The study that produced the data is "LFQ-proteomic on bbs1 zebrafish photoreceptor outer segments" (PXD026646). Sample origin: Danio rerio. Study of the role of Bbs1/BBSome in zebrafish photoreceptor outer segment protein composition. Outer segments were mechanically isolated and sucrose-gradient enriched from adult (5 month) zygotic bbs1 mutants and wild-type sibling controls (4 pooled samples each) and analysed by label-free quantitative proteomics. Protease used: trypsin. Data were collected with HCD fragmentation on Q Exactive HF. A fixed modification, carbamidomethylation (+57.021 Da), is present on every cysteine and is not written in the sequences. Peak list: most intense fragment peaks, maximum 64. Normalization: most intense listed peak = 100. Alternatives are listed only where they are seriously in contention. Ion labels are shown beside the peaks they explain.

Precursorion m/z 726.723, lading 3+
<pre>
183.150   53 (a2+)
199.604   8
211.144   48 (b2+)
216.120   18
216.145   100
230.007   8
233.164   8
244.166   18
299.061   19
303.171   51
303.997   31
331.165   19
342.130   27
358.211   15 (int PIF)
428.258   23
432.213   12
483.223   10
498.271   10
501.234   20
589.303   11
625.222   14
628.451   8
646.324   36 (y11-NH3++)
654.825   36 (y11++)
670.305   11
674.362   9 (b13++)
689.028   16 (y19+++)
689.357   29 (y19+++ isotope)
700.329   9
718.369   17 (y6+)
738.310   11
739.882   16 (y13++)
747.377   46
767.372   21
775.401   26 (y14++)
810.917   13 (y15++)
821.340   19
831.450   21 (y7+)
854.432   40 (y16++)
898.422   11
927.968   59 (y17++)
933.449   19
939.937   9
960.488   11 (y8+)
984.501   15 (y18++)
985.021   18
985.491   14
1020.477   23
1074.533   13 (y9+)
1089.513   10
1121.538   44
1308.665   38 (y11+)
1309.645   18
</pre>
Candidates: {"IPIFSAAGLPHNEIAAQICR": 0.99}
Chemical formula: C97H156N28O27S
Matched intensity: 42%